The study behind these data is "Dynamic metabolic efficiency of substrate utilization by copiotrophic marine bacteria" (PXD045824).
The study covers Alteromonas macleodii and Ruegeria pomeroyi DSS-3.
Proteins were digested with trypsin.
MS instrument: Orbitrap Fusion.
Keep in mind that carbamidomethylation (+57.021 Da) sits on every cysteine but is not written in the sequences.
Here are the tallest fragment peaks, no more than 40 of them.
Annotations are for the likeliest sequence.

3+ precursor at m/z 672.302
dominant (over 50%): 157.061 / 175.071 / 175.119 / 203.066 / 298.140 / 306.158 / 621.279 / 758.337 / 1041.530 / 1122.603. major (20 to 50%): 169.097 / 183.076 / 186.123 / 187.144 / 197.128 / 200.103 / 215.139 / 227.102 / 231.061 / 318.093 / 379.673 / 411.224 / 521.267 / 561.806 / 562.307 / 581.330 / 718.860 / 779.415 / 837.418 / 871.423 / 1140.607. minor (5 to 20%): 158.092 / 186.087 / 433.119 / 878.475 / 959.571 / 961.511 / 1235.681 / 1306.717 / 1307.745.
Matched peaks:
175.119: y1
306.158: y2
621.279: y4
758.337: y5
379.673: y5++
871.423: y6
1041.530: y8
521.267: y8++
203.066: b2
318.093: b3
433.119: b4
158.092: y1-NH3
718.860: y12-NH3++
175.071: a2
186.087: NA internal
231.061: DD internal
Candidates: {"SDDDEQNAVGLLHWEMR": "99%"}
Molecular formula: C84H127N25O31S; Calculated monoisotopic mass: 2013.8851 Da; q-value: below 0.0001; Species: Ruegeria pomeroyi; Observed mass: 2013.884 Da
Probably mixed in: AQPAEIVALPFVAQNYKR/3 at m/z 672.37, with b2 200.103, y6 779.415, y9 1122.603, y10 1235.681, y11 1306.717